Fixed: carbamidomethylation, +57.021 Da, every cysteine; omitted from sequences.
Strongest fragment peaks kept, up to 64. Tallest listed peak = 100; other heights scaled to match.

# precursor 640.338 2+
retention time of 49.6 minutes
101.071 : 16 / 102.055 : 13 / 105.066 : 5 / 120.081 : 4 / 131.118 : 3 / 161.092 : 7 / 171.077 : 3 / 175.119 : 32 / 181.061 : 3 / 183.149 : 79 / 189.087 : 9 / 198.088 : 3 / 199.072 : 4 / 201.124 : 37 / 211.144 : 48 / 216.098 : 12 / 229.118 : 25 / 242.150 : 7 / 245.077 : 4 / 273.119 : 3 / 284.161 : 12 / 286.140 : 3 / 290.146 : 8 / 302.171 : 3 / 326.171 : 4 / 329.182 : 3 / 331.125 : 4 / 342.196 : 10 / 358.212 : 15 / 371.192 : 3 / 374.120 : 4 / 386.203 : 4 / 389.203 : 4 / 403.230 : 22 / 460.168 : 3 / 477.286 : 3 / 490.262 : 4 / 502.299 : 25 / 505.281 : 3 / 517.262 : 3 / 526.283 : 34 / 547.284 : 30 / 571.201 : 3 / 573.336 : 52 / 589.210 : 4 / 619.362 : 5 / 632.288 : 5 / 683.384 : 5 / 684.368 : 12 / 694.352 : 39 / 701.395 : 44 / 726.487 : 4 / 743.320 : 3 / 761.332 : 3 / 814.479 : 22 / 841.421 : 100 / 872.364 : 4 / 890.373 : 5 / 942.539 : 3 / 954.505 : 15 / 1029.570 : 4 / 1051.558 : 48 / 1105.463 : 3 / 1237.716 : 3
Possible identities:
- VEPIFFGSVER: confident, 99%
Modified residues: none | Calculated monoisotopic mass: 1278.6608 Da | Bond coverage: 8 of 10 | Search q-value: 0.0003 | Protein: Ssl2781 protein (ssl2781, P73945) | Taxon: Synechocystis sp. | Measured neutral mass: 1278.661 Da | Order taken from the database: V1-E2, V9-E10
Fragment ions: 175.119 is y1 +R, 403.230 is y3 +VE, 490.262 is y4 +S, 547.284 is y5 +G, 694.352 is y6 +F, 841.421 is y7 +F, 954.505 is y8 +I, 1051.558 is y9 +P, 526.283 is y9^2+, 229.118 is b2 +VE, 326.171 is b3 +P, 386.203 is y3-17, 201.124 is a2, 183.149 is internal PI-28, 211.144 is internal PI, 358.212 is internal PIF, 505.281 is internal PIFF, 102.055 is imm E, 120.081 is imm F
Probably co-isolated: TSLSQDEESQLQAVLDR/3 at m/z 640.32, with 189.087 is b2, 290.146 is y2, 302.171 is b3, 389.203 is b4, 502.299 is y4, 517.262 is b5, 573.336 is y5, 632.288 is b6, 701.395 is y6, 761.332 is b7, 814.479 is y7, 890.373 is b8, 942.539 is y8, 1029.570 is y9, 1105.463 is b10

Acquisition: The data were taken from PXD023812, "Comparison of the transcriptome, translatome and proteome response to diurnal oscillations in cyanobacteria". The sample analysed here came from Synechocystis sp. PCC 6803 substr. GT-I. Sample details: strain: PCC 6803 substrain GT-I; material: cells; medium: BG-11; setting: turbidostat photobioreactor, artificial day-night light regime, 7% CO2. For digestion, trypsin was used. Spectra were recorded on Q Exactive HF using HCD fragmentation.